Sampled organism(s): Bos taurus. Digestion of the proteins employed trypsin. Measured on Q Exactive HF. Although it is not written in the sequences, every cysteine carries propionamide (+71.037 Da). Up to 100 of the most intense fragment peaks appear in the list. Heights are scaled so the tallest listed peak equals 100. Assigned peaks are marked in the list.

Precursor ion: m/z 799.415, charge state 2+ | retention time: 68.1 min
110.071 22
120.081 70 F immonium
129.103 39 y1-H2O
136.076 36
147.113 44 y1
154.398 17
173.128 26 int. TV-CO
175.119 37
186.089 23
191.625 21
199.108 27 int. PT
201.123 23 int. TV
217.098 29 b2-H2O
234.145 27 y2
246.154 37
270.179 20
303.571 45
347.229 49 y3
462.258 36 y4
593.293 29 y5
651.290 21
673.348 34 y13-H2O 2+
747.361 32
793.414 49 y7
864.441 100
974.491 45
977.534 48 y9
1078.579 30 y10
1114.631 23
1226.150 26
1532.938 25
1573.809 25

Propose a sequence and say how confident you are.
#1 FSSPTTIATVMN[+0.9840]LSK: 99%

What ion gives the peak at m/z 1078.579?
m/z 1078.579 is labelled y10, which refers to the last 10 residues (TIATVMNLSK), charge 1+.

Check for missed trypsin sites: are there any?
No missed sites.